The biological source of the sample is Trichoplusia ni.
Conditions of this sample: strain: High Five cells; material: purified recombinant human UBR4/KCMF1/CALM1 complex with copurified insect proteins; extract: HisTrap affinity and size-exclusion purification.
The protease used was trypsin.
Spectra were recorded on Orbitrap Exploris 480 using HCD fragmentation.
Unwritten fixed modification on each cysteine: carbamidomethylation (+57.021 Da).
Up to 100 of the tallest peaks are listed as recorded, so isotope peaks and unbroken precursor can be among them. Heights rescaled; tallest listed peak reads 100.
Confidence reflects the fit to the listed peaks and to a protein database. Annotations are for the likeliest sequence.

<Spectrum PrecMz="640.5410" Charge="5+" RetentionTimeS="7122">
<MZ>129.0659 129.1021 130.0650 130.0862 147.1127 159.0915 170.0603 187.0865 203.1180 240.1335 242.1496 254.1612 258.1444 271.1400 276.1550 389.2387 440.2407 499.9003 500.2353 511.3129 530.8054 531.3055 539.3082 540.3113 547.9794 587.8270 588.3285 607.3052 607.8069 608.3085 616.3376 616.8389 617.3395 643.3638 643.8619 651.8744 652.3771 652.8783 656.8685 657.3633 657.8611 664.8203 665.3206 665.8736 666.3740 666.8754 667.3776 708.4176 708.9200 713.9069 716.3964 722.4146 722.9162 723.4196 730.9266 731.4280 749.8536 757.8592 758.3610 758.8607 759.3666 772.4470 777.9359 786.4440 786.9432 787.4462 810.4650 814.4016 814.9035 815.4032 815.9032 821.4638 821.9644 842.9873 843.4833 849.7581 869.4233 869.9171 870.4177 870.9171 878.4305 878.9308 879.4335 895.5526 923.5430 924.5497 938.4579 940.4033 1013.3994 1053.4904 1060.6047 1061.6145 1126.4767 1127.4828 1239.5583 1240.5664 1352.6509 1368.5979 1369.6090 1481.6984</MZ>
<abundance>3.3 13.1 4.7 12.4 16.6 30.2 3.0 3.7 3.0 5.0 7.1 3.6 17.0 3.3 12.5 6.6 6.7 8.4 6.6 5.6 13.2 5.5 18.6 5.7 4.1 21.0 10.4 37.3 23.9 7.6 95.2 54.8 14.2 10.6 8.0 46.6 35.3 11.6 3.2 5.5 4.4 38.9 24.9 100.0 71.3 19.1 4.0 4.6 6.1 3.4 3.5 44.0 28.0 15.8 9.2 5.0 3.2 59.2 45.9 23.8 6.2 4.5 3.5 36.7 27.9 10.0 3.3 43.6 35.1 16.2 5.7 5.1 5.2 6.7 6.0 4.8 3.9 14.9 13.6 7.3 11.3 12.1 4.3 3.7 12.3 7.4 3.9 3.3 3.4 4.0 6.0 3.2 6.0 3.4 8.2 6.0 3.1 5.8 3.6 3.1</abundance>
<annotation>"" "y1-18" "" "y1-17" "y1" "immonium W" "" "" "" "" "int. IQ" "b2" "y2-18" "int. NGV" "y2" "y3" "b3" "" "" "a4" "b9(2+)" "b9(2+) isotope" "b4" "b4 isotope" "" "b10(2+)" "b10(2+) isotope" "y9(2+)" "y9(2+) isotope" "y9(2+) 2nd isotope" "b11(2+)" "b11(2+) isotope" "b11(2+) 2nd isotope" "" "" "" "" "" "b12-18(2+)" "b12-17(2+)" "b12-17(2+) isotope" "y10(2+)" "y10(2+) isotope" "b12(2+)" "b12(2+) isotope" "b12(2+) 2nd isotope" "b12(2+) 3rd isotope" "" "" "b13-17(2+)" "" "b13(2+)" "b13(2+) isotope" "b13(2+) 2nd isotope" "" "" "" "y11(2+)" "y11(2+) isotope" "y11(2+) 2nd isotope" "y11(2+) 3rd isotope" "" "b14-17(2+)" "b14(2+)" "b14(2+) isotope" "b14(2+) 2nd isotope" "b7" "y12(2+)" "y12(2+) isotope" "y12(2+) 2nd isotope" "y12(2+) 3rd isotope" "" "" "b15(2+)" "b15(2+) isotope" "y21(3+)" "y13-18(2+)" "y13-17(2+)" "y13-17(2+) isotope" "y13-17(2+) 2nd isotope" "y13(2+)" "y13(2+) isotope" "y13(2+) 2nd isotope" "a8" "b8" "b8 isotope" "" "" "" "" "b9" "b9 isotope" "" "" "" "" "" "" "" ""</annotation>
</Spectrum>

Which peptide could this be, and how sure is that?
RPWVLASLHNGVIQLWDYRMCTLLEK (99%)

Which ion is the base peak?
m/z 665.8736 is assigned as b12(2+), that is, the first 12 residues (RPWVLASLHNGV), charge 2+.

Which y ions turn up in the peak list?
y1, y2, y3, y9, y10, y11, y12, y13 and y21.

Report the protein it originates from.
Coatomer subunit alpha (LOC113495443, A0A7E5VNQ1), residues 21 to 46.